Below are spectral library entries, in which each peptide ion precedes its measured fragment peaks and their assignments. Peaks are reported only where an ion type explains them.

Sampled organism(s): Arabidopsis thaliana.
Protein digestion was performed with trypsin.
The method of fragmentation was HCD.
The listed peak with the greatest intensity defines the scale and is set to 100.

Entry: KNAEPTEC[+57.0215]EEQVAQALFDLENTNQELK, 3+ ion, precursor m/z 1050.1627
200.103	22	int AQ
240.098	13	int EQ-H2O
258.109	10	int EQ
260.196	10	y2
271.141	14	int AQA
376.186	16	int LFD
419.123	11	int EC[+57.0215]E
425.216	10	b4-H2O
443.225	54	b4
500.272	10	y4-NH3
547.183	15	int C[+57.0215]EEQ
594.744	11	b10^2
631.341	31	y5
658.773	11	b11^2
708.312	33	b12^2
732.387	29	y6
746.269	13	int PTEC[+57.0215]EE
770.366	24	b7
829.401	15	y7-NH3
843.375	41	b15^2
846.434	52	y7
930.401	18	b8
975.469	51	y8
1059.441	20	b9
1088.560	54	y9
1186.554	20	y10-NH3
1203.581	74	y10
1316.540	54	b11
1332.630	11	y11-H2O
1333.633	19	y11-NH3
1350.650	100	y11
1415.608	19	b12
1463.734	34	y12
1464.736	38	y12 iso1
1486.648	26	b13
Match probability: 0.99

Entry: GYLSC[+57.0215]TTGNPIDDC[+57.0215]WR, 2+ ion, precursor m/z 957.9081
175.119	11	y1
193.097	14	a2
201.123	8	int LS
221.092	18	b2
229.118	6	int ID
334.177	10	b3
504.199	5	y3-NH3
521.231	24	y3
636.257	31	y4
751.287	19	y5
961.420	100	y7
1075.464	15	y8
1132.479	36	y9
1233.530	36	y10
1334.573	32	y11
1494.610	12	y12
1581.643	21	y13
Match probability: 0.99

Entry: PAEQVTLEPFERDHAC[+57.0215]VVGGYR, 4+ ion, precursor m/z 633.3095
169.097	12	b2
175.119	8	y1
298.139	13	b3
426.199	21	b4
452.226	25	y4
525.266	8	b5
551.295	19	y5
554.932	9	y14^3
608.305	12	b6-H2O
645.302	17	int PFERD
650.370	8	y6
709.832	8	y12^2
810.386	8	y7
823.387	13	y14-NH3^2
831.895	100	y14^2
887.420	15	y15-H2O^2
896.414	22	y15^2
952.958	12	y16^2
1001.472	23	y9-NH3
1003.481	35	y17^2
1053.018	9	y18^2
1053.514	15	y18^2 iso1
Match probability: 0.99

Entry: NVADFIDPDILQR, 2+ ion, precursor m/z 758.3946
175.118	5	y1
186.123	49	a2
214.118	24	b2
268.130	4	b3-NH3
285.156	8	b3
400.181	5	b4
529.345	19	y4
741.425	100	y6
856.450	22	y7
969.533	15	y8
1116.607	13	y9
1231.634	14	y10
1302.664	23	y11
Match probability: 0.99

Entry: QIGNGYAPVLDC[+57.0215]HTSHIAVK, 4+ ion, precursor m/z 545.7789
214.154	26	a2
246.182	26	y2
317.219	41	y3
322.188	48	int HIA
399.145	96	int C[+57.0215]HT
452.227	70	b5-H2O
453.211	100	b5-NH3
470.236	58	b5
526.768	38	y9^2
615.293	38	b6-H2O
633.301	26	b6
640.825	70	y11^2
641.327	77	y11^2 iso1
690.357	56	y12^2
738.883	58	y13^2
739.385	81	y13^2 iso1
892.506	24	y8
1167.560	31	y10
1168.555	36	y10 iso1
Match probability: 0.99

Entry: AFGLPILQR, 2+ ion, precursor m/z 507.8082
120.080	30	imm(F)
175.118	9	y1
183.148	7	int LP-CO
191.117	30	a2
211.144	7	int LP
219.112	34	b2
242.151	4	int LQ
276.134	45	b3
286.154	4	y2-NH3
313.703	10	y5^2
416.260	6	y3
529.341	5	y4
626.398	100	y5
796.503	37	y7
Match probability: 0.99